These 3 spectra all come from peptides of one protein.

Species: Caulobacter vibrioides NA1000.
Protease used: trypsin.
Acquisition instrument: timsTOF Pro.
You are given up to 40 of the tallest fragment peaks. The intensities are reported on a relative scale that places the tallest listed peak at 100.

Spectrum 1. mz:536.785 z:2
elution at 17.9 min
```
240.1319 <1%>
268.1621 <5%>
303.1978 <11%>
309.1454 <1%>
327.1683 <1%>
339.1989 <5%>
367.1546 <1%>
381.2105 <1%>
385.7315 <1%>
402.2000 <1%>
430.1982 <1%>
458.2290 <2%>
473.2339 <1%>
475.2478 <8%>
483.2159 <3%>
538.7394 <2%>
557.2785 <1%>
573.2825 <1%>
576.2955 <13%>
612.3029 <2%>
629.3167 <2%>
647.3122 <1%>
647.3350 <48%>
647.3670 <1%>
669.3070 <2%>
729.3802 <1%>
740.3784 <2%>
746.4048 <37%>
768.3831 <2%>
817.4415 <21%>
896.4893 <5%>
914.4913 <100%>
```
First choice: SAPAVATGDGVK
Conf.: almost certain, 99%
Assigned peaks:
```
240.1319 <1%> [int APA]
268.1621 <5%> [?]
303.1978 <11%> [y3]
309.1454 <1%> [?]
327.1683 <1%> [b4]
339.1989 <5%> [?]
367.1546 <1%> [?]
381.2105 <1%> [?]
385.7315 <1%> [?]
402.2000 <1%> [?]
430.1982 <1%> [?]
458.2290 <2%> [y5-NH3]
473.2339 <1%> [?]
475.2478 <8%> [y5]
483.2159 <3%> [?]
538.7394 <2%> [?]
557.2785 <1%> [?]
573.2825 <1%> [?]
576.2955 <13%> [y6]
612.3029 <2%> [?]
629.3167 <2%> [y7-H2O]
647.3122 <1%> [?]
647.3350 <48%> [y7]
647.3670 <1%> [?]
669.3070 <2%> [?]
729.3802 <1%> [y8-NH3]
740.3784 <2%> [?]
746.4048 <37%> [y8]
768.3831 <2%> [?]
817.4415 <21%> [y9]
896.4893 <5%> [y10-H2O]
914.4913 <100%> [y10]
```

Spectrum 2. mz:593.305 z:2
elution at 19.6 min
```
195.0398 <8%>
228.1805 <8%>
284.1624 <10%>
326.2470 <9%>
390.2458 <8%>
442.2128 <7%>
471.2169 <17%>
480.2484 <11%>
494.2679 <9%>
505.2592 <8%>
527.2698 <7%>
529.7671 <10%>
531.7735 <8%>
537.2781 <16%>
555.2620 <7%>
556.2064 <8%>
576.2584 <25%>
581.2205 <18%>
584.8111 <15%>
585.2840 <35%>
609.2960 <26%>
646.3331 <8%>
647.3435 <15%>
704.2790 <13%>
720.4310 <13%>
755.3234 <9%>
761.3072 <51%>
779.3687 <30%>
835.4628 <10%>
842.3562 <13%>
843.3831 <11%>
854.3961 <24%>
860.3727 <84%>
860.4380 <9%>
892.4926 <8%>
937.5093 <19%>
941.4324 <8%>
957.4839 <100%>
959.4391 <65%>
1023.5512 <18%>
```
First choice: IIVVGHTDTSGS
Conf.: almost certain, 99%
Assigned peaks:
```
195.0398 <8%> [?]
228.1805 <8%> [?]
284.1624 <10%> [?]
326.2470 <9%> [b3]
390.2458 <8%> [?]
442.2128 <7%> [?]
471.2169 <17%> [y10-H2O^2]
480.2484 <11%> [?]
494.2679 <9%> [?]
505.2592 <8%> [?]
527.2698 <7%> [?]
529.7671 <10%> [?]
531.7735 <8%> [b11-H2O^2]
537.2781 <16%> [?]
555.2620 <7%> [?]
556.2064 <8%> [?]
576.2584 <25%> [?]
581.2205 <18%> [?]
584.8111 <15%> [?]
585.2840 <35%> [?]
609.2960 <26%> [?]
646.3331 <8%> [?]
647.3435 <15%> [?]
704.2790 <13%> [y7]
720.4310 <13%> [b7]
755.3234 <9%> [?]
761.3072 <51%> [y8]
779.3687 <30%> [?]
835.4628 <10%> [b8]
842.3562 <13%> [y9-H2O]
843.3831 <11%> [?]
854.3961 <24%> [?]
860.3727 <84%> [y9]
860.4380 <9%> [?]
892.4926 <8%> [?]
937.5093 <19%> [?]
941.4324 <8%> [y10-H2O]
957.4839 <100%> [?]
959.4391 <65%> [y10]
1023.5512 <18%> [b10]
```

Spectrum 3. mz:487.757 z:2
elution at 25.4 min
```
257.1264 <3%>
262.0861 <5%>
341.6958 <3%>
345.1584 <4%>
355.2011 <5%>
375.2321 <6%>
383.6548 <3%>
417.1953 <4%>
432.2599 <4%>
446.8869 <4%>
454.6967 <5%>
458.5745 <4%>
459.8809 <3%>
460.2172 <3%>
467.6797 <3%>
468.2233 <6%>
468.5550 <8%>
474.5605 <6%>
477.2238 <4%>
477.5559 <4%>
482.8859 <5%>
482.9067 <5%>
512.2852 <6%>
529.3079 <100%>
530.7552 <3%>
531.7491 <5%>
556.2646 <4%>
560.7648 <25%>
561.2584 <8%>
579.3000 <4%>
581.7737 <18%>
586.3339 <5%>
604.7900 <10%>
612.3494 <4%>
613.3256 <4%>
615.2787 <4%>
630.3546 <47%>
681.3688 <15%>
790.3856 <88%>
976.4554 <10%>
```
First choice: ALC[+57.0215]TPGVTR
Conf.: almost certain, 99%
Assigned peaks:
```
257.1264 <3%> [?]
262.0861 <5%> [int C[+57.0215]T]
341.6958 <3%> [?]
345.1584 <4%> [b3]
355.2011 <5%> [?]
375.2321 <6%> [y3]
383.6548 <3%> [?]
417.1953 <4%> [?]
432.2599 <4%> [y4]
446.8869 <4%> [?]
454.6967 <5%> [?]
458.5745 <4%> [?]
459.8809 <3%> [?]
460.2172 <3%> [?]
467.6797 <3%> [?]
468.2233 <6%> [?]
468.5550 <8%> [?]
474.5605 <6%> [?]
477.2238 <4%> [?]
477.5559 <4%> [?]
482.8859 <5%> [?]
482.9067 <5%> [?]
512.2852 <6%> [y5-NH3]
529.3079 <100%> [y5]
530.7552 <3%> [?]
531.7491 <5%> [?]
556.2646 <4%> [?]
560.7648 <25%> [?]
561.2584 <8%> [?]
579.3000 <4%> [?]
581.7737 <18%> [?]
586.3339 <5%> [?]
604.7900 <10%> [?]
612.3494 <4%> [y6-H2O]
613.3256 <4%> [y6-NH3]
615.2787 <4%> [?]
630.3546 <47%> [y6]
681.3688 <15%> [?]
790.3856 <88%> [y7]
976.4554 <10%> [?]
```

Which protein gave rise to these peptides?
Outer membrane protein (CCNA_03609, A0A0H3CCM9).

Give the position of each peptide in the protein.
ALCTPGVTR (106-114), IIVVGHTDTSGS (329-340), SAPAVATGDGVK (377-388).

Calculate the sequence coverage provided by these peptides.
The protein has 401 residues and they cover 33 of them (8%).